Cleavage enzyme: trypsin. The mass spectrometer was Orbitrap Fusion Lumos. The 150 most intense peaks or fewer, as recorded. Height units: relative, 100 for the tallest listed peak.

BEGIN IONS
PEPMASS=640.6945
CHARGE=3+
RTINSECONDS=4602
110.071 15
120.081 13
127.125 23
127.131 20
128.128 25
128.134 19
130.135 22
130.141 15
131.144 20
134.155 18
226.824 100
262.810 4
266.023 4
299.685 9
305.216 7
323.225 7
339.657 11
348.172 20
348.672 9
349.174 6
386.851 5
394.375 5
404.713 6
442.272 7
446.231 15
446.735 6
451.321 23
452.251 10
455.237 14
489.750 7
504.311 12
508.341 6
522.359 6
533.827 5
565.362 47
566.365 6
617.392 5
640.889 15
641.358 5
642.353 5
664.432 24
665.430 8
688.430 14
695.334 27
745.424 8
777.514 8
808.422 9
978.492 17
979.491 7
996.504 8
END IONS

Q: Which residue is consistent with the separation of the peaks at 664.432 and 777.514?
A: Spacing 113.082 -> leucine or isoleucine (L/I), residue mass 113.084.

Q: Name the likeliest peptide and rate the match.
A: [+304.2071]-M[+15.9949]QDLTSFIVNK[+304.2071] (99%)

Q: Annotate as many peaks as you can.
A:
451.32,y1
565.36,y2
664.43,y3
777.51,y4
452.25,b1
695.33,b3
808.42,b4
996.50,b6
978.49,b6-H2O
120.08,imm. F
305.22,intact tag
127.13,reporter
127.13,reporter
128.13,reporter
128.13,reporter
130.14,reporter
130.14,reporter
131.14,reporter
134.16,reporter
566.37,y2 13C
665.43,y3 13C
979.49,b6-H2O 13C

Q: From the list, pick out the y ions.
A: y1, y2, y3 and y4.

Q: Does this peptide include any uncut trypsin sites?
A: No missed sites.